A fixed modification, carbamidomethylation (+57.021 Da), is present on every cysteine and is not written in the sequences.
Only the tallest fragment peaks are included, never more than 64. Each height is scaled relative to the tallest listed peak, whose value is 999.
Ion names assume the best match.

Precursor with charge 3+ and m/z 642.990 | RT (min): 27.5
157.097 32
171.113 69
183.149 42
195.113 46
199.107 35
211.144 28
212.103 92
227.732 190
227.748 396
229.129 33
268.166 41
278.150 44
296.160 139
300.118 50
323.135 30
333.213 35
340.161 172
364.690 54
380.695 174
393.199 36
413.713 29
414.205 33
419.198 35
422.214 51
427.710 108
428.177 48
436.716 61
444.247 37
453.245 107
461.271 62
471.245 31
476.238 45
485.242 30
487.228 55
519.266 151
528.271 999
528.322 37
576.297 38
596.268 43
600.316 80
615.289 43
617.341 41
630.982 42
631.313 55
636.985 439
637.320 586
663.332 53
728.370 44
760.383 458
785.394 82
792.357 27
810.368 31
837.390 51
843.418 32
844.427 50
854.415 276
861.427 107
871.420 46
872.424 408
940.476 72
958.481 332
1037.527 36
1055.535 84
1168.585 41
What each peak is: 333.213 [y3 +SVK]; 461.271 [y4 +Q]; 576.297 [y5 +D]; 663.332 [y6 +S]; 760.383 [y7 +P]; 380.695 [y7(2+)]; 861.427 [y8 +T]; 958.481 [y9 +P]; 1055.535 [y10 +P]; 528.271 [y10(2+)]; 211.144 [b2 +IP]; 453.245 [b4 +NQ]; 600.316 [b5 +F]; 728.370 [b6 +Q]; 785.394 [b7 +G]; 872.424 [b8 +S]; 444.247 [y4-17]; 843.418 [y8-18]; 422.214 [y8-18(2+)]; 940.476 [y9-18]; 1037.527 [y10-18]; 519.266 [y10-18(2+)]; 854.415 [b8-18]; 183.149 [a2]; 844.427 [a8]; 636.985 [p-18(3+)]; 171.113 [internal PT-28]; 195.113 [internal PP]; 199.107 [internal PT]; 212.103 [internal PN]; 278.150 [internal PPT-18]; 296.160 [internal PPT]; 300.118 [internal PSD]; 340.161 [internal PNQ]; 428.177 [internal PSDQ]; 487.228 [internal PNQF]; 615.289 [internal PNQFQ]; 637.320 [p-18(3+) iso1]
ID: IPNQFQGSPPTPSDQSVK 0.98
Calculated monoisotopic mass: 1925.9483 Da | Matched intensity: 78% | Backbone bonds with an ion: 13 of 17 | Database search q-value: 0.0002

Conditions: Digestion was done with trypsin. Tandem mass spectra were obtained by HCD.